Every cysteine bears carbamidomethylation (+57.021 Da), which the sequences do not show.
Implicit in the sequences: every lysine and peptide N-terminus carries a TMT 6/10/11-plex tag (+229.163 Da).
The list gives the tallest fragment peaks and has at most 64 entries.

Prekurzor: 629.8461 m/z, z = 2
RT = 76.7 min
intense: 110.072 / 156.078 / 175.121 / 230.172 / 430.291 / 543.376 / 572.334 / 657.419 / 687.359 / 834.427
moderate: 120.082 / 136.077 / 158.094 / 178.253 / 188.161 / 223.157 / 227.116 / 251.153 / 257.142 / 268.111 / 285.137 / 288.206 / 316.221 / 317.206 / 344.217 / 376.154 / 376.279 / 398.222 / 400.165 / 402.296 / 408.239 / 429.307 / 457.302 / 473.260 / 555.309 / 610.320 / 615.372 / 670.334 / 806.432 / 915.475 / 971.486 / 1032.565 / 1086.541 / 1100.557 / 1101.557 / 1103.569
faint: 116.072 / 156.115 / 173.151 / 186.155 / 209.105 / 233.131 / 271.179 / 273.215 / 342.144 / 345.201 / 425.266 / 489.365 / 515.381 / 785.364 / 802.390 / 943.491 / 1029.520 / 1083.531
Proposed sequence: NLDDFHLR, 0.99
Precursor mass error: +8.6 ppm
Backbone bonds with an ion: 7 of 7
Source protein: Metal dependent phosphohydrolase (Dhaf_3058, B8G020)
Position in protein: 90-97
Protein's organism: Desulfitobacterium hafniense
Measured neutral mass: 1257.678 Da
Marked peaks: 175.12 is y1, 288.21 is y2, 425.27 is y3, 802.39 is y6, 915.48 is y7, 344.22 is b1, 457.30 is b2, 572.33 is b3, 687.36 is b4, 834.43 is b5, 971.49 is b6, 158.09 is y1-NH3, 271.18 is y2-NH3, 408.24 is y3-NH3, 555.31 is y4-NH3, 785.36 is y6-NH3, 670.33 is b4-NH3, 316.22 is a1, 429.31 is a2, 806.43 is a5, 943.49 is a6, 223.16 is int(HL-CO), 251.15 is int(HL), 257.14 is int(FH-CO), 285.14 is int(FH), 398.22 is int(FHL), 400.17 is int(DFH), 110.07 is H immonium, 120.08 is F immonium, 230.17 is intact tag

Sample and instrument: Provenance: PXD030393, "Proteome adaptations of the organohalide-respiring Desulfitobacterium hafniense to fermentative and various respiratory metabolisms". The sample analysed here came from Desulfitobacterium hafniense DCB-2. Conditions of this sample: strain: DCB-2; material: cells; extract: OFF-Gel peptide fraction; fraction: 05. The protease here was trypsin. The fragmentation method was HCD, and the measurements were made on Orbitrap Fusion Lumos.